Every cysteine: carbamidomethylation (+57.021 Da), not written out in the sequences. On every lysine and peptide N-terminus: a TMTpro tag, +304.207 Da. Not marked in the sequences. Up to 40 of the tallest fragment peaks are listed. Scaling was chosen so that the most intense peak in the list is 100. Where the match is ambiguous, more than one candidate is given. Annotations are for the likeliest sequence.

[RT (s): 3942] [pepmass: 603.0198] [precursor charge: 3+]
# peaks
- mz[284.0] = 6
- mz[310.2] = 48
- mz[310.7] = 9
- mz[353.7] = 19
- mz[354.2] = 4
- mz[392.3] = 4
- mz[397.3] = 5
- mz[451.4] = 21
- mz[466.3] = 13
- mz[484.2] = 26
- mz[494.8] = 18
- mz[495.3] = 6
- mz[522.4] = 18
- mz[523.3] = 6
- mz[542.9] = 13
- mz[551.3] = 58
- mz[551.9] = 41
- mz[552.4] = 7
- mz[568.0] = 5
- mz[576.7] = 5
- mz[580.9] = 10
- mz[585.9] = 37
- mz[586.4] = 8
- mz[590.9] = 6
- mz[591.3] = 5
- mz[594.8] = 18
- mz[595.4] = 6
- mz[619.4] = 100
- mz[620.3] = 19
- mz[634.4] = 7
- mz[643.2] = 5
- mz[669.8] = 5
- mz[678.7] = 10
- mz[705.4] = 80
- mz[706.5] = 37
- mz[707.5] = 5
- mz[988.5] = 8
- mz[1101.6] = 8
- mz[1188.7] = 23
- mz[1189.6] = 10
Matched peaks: 451.4 y1, 522.4 y2, 619.4 y3, 310.2 y3²⁺, 706.5 y4, 634.4 b3, 705.4 b4, 988.5 b7, 1101.6 b8, 551.3 b8²⁺, 1188.7 b9, 594.8 b9²⁺, 678.7 b11²⁺, 585.9 b9-H2O²⁺, 669.8 b11-H2O²⁺, 353.7 y4²⁺ or b4²⁺, 466.3 y6-NH3²⁺ or y6-H2O²⁺, 523.3 y2 13C, 620.3 y3 13C, 707.5 y4 13C, 1189.6 b9 13C
Best candidate: TDLAPGELSPAK (0.99)
PTMs: only the fixed ones
Molecular formula: C68[13C]14H137N15[15N]4O25
Precursor error: -0.5 ppm
Matched intensity: 74%
Protein's organism: Streptomyces formicae
Stretches of unproven order: T1-L3, P5-E7

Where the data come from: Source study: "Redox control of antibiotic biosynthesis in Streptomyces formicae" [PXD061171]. The material is from Streptomyces formicae. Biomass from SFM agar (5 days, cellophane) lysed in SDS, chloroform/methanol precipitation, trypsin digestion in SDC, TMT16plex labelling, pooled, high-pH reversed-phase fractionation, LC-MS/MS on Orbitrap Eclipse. The sample: material: whole-cell biomass; medium: SFM agar; time: 5 days growth. Digestion of the proteins employed trypsin. MS2 spectra: CID, acquired on Orbitrap Eclipse. Fragment masses are of low resolution, good to about 0.5 m/z.